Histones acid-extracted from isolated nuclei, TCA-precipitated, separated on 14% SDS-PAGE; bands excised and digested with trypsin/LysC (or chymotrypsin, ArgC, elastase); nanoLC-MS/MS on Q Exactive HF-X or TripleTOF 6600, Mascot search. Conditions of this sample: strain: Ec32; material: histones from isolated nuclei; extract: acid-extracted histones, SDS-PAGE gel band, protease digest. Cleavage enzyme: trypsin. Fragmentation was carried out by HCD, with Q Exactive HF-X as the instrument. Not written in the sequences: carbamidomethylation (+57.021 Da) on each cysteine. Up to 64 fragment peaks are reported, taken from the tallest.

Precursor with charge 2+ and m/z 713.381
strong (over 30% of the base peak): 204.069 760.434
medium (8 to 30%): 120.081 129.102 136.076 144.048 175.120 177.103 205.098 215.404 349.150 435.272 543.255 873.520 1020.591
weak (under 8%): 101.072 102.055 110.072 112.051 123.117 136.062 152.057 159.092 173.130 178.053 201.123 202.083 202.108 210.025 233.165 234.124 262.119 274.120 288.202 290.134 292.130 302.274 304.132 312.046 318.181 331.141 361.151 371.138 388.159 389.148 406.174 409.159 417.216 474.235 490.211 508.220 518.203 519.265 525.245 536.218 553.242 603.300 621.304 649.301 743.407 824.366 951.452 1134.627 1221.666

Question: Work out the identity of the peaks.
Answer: immonium F (120.081), y1+ (175.120), a2+ (177.103), int(SN) (202.083), b2+ (205.098), int(NF-CO) (234.124), int(NF) (262.119), b3-H2O+ (274.120), y2+ (288.202), b3+ (292.130), int(FSN-H2O) (331.141), int(FSN) (349.150), b4-H2O+ (388.159), b4-NH3+ (389.148), b4+ (406.174), y3+ (435.272), a5+ (525.245), b5-NH3+ (536.218), b5+ (553.242), b6-NH3+ (649.301), y6-NH3+ (743.407), y6+ (760.434), y7+ (873.520), y8+ (1020.591), y9+ (1134.627), y10+ (1221.666)

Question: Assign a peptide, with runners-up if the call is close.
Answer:
* GFSNFIPLDFLR (confident, 99%)